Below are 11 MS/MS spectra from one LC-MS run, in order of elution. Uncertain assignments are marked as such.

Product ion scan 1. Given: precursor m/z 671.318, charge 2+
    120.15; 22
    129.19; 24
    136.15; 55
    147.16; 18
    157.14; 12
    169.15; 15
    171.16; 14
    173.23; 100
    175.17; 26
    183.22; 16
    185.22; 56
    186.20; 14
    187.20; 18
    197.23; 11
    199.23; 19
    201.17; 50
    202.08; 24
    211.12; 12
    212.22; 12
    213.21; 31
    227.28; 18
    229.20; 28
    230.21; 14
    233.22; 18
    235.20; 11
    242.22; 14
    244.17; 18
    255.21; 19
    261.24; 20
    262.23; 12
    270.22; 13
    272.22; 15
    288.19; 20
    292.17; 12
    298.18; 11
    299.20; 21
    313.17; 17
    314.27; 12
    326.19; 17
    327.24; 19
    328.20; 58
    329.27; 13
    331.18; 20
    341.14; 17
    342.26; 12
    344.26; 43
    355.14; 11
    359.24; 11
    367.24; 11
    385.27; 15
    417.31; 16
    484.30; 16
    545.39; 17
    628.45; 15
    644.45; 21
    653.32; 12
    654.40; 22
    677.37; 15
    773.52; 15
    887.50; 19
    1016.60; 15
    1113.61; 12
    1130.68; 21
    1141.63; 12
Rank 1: TVSNEVDLGVHGD
Probability correct: 45%
Peak annotations:
  328.20 y3
  484.30 y5
  299.20 y6 2+
  1141.63 y11
  201.17 b2
  288.19 b3
  183.22 b2-H2O
  270.22 b3-H2O
  385.27 b4-NH3
  173.23 a2

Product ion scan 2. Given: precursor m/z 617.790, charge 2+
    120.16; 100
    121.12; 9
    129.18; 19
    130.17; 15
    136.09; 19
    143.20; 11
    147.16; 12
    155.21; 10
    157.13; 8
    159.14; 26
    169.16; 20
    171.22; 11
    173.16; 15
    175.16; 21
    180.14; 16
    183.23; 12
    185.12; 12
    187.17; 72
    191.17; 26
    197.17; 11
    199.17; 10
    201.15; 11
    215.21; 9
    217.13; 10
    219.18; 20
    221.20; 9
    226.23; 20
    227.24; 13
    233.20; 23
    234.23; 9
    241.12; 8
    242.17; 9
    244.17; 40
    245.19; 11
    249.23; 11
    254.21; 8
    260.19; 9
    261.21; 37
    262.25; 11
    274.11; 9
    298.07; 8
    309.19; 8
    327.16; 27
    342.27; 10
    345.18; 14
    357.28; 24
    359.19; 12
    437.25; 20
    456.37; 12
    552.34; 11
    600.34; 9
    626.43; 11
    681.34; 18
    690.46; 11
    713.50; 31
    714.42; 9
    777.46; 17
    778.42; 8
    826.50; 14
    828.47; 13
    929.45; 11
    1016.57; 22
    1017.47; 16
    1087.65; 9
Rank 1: FASTFEDVYR
Probability correct: 99%
Peak annotations:
  175.16 y1
  437.25 y3
  552.34 y4
  681.34 y5
  828.47 y6
  929.45 y7
  1016.57 y8
  1087.65 y9
  219.18 b2
  157.13 y1-H2O
  201.15 b2-H2O
  191.17 a2
  136.09 imm. Y
  1017.47 y8 isotope

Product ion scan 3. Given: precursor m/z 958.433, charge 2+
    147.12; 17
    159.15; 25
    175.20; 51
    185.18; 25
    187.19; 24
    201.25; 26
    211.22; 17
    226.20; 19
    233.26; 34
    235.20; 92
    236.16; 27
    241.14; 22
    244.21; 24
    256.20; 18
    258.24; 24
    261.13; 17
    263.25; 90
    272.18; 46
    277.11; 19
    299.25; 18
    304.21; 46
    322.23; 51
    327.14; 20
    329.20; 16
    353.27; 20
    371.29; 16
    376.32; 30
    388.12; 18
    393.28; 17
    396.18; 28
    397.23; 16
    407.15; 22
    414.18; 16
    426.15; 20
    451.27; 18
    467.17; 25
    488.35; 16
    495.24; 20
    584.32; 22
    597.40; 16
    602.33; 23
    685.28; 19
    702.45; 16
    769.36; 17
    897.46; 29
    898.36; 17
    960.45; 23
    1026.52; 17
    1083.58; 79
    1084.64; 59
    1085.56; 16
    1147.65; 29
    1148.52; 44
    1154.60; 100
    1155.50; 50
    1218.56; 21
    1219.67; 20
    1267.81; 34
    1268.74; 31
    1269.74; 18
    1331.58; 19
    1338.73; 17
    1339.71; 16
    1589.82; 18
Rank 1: VYYSALAGEEM[Oxidation]AYEFR isolated at M+1
Probability correct: 99%
Peak annotations:
  175.20 y1
  322.23 y2
  451.27 y3
  685.28 y5
  1147.65 y9
  1218.56 y10
  1331.58 y11
  263.25 b2
  426.15 b3
  584.32 b5
  1083.58 b10
  304.21 y2-H2O
  597.40 y4-NH3
  495.24 b4-H2O
  235.20 a2
  1084.64 b10 isotope
  1219.67 y10 isotope

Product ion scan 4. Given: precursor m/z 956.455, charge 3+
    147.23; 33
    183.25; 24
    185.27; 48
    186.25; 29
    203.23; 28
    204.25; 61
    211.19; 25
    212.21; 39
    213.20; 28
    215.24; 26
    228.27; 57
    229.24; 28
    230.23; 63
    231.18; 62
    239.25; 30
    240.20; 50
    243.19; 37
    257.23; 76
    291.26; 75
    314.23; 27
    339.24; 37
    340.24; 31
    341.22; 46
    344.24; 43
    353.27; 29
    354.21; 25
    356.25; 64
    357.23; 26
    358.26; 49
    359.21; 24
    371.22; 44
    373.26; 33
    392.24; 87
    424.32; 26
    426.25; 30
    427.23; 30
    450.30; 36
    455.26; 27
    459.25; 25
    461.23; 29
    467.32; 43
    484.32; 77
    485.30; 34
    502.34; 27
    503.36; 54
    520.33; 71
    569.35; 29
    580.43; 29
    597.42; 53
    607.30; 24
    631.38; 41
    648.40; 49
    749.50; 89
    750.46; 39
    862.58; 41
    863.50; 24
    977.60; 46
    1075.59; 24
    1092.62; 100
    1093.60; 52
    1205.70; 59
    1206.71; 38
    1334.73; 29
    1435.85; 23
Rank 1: LNQQLN[Deamidated]DFTQQTTEIDDLTQQTSGK
Probability correct: 60%
Close rivals: LNQQLNDFTQ[Deamidated]QTTEIDDLTQQTSGK 15%; LNQQLNDFTQQ[Deamidated]TTEIDDLTQQTSGK 15%
Same sequence; the site is what is uncertain.
Peak annotations, taking the likeliest candidate:
  147.23 y1
  204.25 y2
  291.26 y3
  392.24 y4
  520.33 y5
  648.40 y6
  749.50 y7
  862.58 y8
  977.60 y9
  1092.62 y10
  1205.70 y11
  1334.73 y12
  1435.85 y13
  228.27 b2
  356.25 b3
  484.32 b4
  597.42 b5
  1075.59 b9
  502.34 y5-H2O
  211.19 b2-NH3
  339.24 b3-NH3
  467.32 b4-NH3
  580.43 b5-NH3
  569.35 a5
  485.30 b4 isotope
  750.46 y7 isotope
  863.50 y8 isotope
  1093.60 y10 isotope
  1206.71 y11 isotope

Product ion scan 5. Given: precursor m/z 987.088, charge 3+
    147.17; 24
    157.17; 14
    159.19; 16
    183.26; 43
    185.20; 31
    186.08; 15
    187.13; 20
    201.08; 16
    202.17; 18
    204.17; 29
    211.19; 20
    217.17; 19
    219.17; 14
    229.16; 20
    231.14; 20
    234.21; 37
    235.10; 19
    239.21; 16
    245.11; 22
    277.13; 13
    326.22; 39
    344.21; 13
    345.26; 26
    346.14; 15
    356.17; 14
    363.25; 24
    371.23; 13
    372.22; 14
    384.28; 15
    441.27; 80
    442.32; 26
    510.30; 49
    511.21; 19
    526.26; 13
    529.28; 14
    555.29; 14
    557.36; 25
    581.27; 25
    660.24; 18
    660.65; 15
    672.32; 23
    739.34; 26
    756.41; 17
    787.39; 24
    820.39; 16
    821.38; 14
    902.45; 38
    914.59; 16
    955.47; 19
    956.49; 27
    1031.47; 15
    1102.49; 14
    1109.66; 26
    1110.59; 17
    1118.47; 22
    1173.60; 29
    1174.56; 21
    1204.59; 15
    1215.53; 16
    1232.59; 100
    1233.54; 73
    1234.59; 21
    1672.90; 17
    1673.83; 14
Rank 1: VRGEDDDDESNPLDDIAM[Oxidation]SESAAFESK isolated at M+1
Probability correct: 99%
Peak annotations:
  147.17 y1
  234.21 y2
  363.25 y3
  510.30 y4
  581.27 y5
  739.34 y7
  955.47 y9
  1102.49 y10
  1173.60 y11
  157.17 b3 2+
  557.36 b5
  672.32 b6
  787.39 b7
  902.45 b8
  1031.47 b9
  1118.47 b10
  1232.59 b11
  217.17 y2-NH3
  345.26 y3-H2O
  239.21 b2-NH3
  1215.53 b11-NH3
  511.21 y4 isotope
  1174.56 y11 isotope
  1233.54 b11 isotope

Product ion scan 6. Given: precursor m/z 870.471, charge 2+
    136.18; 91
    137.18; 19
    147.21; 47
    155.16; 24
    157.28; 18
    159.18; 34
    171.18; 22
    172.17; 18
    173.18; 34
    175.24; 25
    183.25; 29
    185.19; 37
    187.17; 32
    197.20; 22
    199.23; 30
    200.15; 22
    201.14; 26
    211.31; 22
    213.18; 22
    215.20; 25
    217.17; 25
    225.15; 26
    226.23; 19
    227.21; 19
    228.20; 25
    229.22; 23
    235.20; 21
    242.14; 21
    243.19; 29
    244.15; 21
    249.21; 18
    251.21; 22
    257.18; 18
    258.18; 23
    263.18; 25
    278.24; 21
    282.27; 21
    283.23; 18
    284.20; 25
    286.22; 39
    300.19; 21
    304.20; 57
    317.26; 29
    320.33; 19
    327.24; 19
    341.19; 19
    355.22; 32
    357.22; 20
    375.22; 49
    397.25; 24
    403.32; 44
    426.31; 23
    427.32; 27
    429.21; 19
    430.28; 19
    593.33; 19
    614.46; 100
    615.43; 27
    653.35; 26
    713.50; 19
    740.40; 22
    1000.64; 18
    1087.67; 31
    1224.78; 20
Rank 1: STDVIHSWTVPSLGIK
Probability correct: 99%
Peak annotations:
  147.21 y1
  317.26 y3
  614.46 y6
  713.50 y7
  1000.64 y9
  1087.67 y10
  1224.78 y11
  304.20 b3
  403.32 b4
  653.35 b6
  740.40 b7
  171.18 b2-H2O
  286.22 b3-H2O
  375.22 a4
  159.18 imm. W
  615.43 y6 isotope

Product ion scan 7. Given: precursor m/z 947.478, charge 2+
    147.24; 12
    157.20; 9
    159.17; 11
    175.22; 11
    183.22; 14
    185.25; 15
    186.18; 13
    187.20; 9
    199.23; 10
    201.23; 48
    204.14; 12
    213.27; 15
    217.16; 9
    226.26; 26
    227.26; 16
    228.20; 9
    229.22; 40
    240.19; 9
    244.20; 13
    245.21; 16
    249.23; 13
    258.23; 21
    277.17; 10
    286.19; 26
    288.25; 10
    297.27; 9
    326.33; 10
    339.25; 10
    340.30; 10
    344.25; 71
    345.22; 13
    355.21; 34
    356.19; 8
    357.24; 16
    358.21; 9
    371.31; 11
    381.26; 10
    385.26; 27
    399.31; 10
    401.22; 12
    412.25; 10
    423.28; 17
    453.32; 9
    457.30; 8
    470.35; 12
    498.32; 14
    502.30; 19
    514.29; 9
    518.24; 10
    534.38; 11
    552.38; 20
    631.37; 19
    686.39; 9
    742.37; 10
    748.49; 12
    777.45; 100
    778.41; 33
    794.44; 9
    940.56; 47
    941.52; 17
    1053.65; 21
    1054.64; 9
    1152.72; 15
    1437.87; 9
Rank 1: VEDLN[Deamidated]GLVIYPQEFEK
Probability correct: 90%
Peak annotations:
  147.24 y1
  423.28 y3
  552.38 y4
  777.45 y6
  940.56 y7
  1053.65 y8
  1152.72 y9
  1437.87 y12
  229.22 b2
  344.25 b3
  457.30 b4
  742.37 b7
  258.23 y2-H2O
  534.38 y4-H2O
  201.23 a2
  778.41 y6 isotope
  941.52 y7 isotope
  1054.64 y8 isotope

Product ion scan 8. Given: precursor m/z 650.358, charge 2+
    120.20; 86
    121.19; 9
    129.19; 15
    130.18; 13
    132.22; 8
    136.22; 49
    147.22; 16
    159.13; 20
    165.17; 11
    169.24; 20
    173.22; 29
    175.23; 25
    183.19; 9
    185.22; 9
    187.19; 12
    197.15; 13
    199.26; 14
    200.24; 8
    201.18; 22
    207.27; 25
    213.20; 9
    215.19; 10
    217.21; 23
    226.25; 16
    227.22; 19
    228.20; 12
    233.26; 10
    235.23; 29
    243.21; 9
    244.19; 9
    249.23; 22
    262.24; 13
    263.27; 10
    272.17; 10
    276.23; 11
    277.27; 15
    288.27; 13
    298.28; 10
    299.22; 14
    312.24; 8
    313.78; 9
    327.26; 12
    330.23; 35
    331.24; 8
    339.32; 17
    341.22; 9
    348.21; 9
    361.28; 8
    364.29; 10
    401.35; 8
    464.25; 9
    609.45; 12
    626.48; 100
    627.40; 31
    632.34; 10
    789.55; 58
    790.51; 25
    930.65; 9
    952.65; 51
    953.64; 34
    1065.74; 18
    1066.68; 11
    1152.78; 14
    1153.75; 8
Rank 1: FSLYYPQLLR
Probability correct: 99%
Peak annotations:
  175.23 y1
  288.27 y2
  401.35 y3
  626.48 y5
  313.78 y5 2+
  789.55 y6
  952.65 y7
  1065.74 y8
  1152.78 y9
  235.23 b2
  348.21 b3
  609.45 y5-NH3
  217.21 b2-H2O
  330.23 b3-H2O
  207.27 a2
  136.22 imm. Y
  627.40 y5 isotope
  790.51 y6 isotope
  953.64 y7 isotope
  1066.68 y8 isotope
  1153.75 y9 isotope

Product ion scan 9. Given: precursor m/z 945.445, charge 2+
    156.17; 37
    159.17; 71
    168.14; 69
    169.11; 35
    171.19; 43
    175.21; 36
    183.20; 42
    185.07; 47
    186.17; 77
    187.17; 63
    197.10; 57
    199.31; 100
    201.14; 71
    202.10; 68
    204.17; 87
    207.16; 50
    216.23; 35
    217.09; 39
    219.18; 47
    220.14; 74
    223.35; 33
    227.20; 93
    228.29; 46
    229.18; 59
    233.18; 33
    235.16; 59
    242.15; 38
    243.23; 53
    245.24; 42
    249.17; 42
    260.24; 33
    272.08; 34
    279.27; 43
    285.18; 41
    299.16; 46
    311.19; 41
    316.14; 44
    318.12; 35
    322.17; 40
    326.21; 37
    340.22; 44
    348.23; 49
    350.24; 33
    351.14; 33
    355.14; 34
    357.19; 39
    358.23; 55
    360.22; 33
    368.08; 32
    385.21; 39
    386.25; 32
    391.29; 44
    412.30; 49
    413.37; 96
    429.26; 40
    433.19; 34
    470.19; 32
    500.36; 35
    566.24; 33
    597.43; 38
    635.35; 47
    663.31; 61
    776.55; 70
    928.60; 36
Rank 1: NSNPIHIWEFVADFSN
Probability correct: 65%
Peak annotations:
  220.14 y2
  316.14 b3
  663.31 b6
  185.07 b2-NH3
  299.16 b3-NH3
  159.17 imm. W

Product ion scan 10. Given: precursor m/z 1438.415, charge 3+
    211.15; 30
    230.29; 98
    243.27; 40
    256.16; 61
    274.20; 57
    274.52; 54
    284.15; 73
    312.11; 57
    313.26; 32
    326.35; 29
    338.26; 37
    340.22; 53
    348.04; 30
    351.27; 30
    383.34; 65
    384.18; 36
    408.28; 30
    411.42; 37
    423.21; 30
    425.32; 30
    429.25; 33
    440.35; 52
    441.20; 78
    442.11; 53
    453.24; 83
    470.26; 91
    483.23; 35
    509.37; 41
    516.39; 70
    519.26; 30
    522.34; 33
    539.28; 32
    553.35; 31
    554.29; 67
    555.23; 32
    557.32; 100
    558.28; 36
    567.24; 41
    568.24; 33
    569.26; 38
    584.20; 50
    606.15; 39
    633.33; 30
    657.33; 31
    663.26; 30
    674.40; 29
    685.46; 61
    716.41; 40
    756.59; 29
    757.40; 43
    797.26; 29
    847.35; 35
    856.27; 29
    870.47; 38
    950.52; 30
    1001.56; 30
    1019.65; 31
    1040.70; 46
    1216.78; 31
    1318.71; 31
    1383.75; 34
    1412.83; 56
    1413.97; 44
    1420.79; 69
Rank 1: TPIEIINSGDVQDVPWVTGVTSEEGLYPVAEFIAKPEALK isolated at M+1
Probability correct: 90%
Peak annotations:
  557.32 y5
  685.46 y6
  756.59 y7
  1216.78 y11
  1412.83 y13
  312.11 b3
  441.20 b4
  554.29 b5
  423.21 b4-H2O
  284.15 a3
  555.23 b5 isotope
  558.28 y5 isotope
  1413.97 y13 isotope

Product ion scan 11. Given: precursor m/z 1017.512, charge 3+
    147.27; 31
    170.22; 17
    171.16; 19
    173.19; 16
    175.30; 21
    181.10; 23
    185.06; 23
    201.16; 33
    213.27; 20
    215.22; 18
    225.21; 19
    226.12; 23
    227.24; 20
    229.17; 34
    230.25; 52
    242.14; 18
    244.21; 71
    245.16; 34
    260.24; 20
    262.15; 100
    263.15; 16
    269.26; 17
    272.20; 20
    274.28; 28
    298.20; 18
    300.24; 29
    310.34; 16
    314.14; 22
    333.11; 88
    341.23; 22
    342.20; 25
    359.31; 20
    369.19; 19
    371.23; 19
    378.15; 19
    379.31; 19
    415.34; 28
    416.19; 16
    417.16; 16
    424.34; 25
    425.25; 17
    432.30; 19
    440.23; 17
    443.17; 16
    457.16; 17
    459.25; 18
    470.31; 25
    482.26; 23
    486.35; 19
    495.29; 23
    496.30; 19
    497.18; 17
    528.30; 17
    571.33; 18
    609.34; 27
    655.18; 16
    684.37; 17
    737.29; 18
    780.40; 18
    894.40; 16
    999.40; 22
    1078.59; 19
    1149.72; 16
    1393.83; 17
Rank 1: NM[Oxidation]AVALDIDNINEDIVNTALDAVLHDPK isolated at M+1
Probability correct: 90%
Peak annotations:
  147.27 y1
  244.21 y2
  359.31 y3
  496.30 y4
  609.34 y5
  894.40 y8
  1078.59 y10
  262.15 b2
  333.11 b3
  432.30 b4
  341.23 y3-H2O
  342.20 y3-NH3

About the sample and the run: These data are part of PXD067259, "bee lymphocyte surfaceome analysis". In terms of species, the sample is from Apis mellifera. Experimental condition: material: hemocytes; extract: cell-surface tryptic shaving peptides. Protease: trypsin. Fragmentation by HCD; spectra measured on Orbitrap Exploris 240. Fragments were measured at unit resolution, so match them within 0.5 m/z.